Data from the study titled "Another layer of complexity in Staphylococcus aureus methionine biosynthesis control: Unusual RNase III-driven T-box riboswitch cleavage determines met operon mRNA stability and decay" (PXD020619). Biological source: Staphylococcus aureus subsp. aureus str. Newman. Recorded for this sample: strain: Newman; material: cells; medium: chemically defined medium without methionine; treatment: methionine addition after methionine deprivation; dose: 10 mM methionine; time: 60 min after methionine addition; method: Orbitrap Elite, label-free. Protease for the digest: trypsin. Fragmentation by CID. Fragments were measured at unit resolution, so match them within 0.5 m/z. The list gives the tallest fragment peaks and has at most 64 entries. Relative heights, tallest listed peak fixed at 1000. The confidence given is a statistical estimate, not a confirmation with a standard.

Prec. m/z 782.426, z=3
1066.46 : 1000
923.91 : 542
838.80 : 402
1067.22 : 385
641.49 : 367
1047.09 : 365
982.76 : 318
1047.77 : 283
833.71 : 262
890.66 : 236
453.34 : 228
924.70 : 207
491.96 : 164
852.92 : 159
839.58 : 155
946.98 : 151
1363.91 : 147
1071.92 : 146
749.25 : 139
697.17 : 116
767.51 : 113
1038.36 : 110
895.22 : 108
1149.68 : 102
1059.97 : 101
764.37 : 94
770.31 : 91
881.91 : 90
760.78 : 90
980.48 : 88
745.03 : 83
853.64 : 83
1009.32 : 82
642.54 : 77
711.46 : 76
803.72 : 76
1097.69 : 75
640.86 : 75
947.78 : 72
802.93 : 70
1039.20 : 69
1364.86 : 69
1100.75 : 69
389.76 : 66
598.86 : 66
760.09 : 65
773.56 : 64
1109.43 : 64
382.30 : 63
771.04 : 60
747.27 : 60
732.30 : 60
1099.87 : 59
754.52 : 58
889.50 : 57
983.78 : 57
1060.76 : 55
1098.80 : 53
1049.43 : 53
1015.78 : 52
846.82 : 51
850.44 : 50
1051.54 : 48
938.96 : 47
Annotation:
b3	382.30
b4	453.34
y9(2+)	491.96
y11(2+)	598.86
y6	641.49
y6 iso1	642.54
y15(2+)	833.71
b15(2+)	852.92
b8-NH3	889.50
y16(2+)	890.66
y17(2+)	946.98
y18(2+) or y9	982.76
y19(2+)	1047.09
b19(2+)	1071.92
y10	1097.69
y10 iso1	1098.80
b10	1149.68
b12	1363.91
b12 iso1	1364.86
Peptide: [Delta:H(2)C(2)]-ILEAINPEKDVDGFHPINIGK (80%)
Observed mass: 2344.256 Da